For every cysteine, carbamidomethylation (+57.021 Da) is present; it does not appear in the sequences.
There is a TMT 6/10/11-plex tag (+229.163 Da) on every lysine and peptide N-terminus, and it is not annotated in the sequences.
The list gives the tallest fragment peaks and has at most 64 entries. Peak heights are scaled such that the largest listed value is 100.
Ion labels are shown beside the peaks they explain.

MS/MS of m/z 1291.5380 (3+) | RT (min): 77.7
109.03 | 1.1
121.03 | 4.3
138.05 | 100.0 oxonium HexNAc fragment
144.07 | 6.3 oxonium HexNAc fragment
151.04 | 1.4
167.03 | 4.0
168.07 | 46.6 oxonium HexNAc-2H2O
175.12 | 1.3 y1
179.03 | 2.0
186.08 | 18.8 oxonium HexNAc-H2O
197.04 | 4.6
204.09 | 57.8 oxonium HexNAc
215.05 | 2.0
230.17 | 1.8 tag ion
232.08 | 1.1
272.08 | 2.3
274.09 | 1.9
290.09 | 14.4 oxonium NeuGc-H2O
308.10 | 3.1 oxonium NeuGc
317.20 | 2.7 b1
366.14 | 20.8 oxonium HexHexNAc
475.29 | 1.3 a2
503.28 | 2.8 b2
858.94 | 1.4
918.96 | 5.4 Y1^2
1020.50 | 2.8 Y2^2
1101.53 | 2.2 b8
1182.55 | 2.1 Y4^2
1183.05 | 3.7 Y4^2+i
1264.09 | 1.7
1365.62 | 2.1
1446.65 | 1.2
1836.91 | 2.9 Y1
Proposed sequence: SWPAVGN(+2236.76)CSSAIR at M+2 [good]
PTMs: an N-glycan of composition HexNAc4Hex5NeuGc2 on N7 | Molecular formula: C151[13C]4H249N26[15N]O84S | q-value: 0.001 | Species: Bos taurus | Residues the ladder does not order: P3-C8, S9-I12

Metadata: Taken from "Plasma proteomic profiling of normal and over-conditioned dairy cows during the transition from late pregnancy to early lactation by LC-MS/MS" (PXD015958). This sample is of Bos taurus origin. Digest: trypsin. Measured on Q Exactive Plus.